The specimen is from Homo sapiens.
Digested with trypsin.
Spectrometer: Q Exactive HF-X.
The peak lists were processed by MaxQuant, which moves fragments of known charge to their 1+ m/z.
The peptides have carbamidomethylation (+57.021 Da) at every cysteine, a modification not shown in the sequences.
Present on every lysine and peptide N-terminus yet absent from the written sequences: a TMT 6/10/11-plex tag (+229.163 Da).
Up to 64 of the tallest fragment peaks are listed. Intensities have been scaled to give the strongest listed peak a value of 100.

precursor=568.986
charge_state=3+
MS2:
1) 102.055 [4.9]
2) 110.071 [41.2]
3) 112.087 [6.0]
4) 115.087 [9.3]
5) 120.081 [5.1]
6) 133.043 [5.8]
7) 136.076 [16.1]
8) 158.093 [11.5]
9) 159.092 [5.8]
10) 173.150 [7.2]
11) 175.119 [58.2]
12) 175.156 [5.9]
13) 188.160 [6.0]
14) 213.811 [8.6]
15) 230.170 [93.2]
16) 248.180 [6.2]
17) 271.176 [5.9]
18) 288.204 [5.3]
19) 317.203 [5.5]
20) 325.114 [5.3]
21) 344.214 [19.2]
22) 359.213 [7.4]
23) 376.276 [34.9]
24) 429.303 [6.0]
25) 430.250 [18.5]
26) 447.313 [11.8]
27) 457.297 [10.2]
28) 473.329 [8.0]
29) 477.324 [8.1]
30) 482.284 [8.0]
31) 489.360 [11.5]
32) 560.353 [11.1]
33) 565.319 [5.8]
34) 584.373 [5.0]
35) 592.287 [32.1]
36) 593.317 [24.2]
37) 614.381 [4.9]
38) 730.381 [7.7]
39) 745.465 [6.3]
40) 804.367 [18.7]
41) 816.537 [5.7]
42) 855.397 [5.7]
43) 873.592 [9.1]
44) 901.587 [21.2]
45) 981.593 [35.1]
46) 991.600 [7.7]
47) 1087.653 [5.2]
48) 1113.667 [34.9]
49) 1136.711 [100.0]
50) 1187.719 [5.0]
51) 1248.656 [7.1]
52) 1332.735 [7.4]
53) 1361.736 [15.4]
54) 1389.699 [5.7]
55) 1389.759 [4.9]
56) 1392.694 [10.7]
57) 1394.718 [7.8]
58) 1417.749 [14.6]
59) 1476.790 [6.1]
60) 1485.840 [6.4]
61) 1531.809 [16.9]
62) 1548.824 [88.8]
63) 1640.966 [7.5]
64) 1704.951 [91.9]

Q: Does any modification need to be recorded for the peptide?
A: Nope.

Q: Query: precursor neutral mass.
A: 1703.936 Da, from (m/z − 1.00728) × 3.

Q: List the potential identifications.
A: NISKPDSCGLR (99%)

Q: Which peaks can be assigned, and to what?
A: 112.087: immonium R-NH3, 133.043: immonium C(cam), 158.093: y1-NH3, 175.119: y1, 230.170: whole tag, 271.176: y2-NH3, 288.204: y2, 344.214: b1, 429.303: a2, 457.297: b2, 592.287: y5, 804.367: y7, 873.592: a4, 901.587: b4, 1113.667: b6, 1248.656: y9, 1361.736: y10, 1389.759: a9, 1417.749: b9, 1704.951: precursor

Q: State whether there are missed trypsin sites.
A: It has none.

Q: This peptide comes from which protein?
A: Microtubule-associated tumor suppressor 1 (MTUS1, Q9ULD2), residues 710 to 720.

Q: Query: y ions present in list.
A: y1, y2, y5, y7, y9 and y10.

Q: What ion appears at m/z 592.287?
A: m/z 592.287: y5, the last 5 residues (SCGLR), charge 1+.